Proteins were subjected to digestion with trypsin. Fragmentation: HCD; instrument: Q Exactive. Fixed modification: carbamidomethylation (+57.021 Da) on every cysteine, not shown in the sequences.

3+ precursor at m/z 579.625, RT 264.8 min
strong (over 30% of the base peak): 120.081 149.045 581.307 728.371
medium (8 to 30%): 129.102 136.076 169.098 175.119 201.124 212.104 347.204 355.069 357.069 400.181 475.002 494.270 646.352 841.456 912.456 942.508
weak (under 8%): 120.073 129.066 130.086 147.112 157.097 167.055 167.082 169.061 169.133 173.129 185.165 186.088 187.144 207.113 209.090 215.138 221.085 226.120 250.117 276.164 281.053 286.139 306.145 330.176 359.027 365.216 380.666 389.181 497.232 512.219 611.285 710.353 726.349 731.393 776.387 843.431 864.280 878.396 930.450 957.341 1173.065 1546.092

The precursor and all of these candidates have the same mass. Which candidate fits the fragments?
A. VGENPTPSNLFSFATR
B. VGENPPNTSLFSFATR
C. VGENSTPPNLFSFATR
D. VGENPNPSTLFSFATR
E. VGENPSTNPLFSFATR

D fits best.

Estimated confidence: confident, 99%
Identified fragments:
y1: 175.119
y2: 276.164
y3: 347.204
y4: 494.270
y5: 581.307
y6: 728.371
y7: 841.456
y8: 942.508
b2: 157.097
b3: 286.139
b4: 400.181
b5: 497.232
b6: 611.285
y3-17: 330.176
y6-18: 710.353
b9-18: 878.396
a2: 129.102
int. TL-28: 187.144
int. NP: 212.104
int. TL: 215.138
int. SFA: 306.145
F immonium: 120.081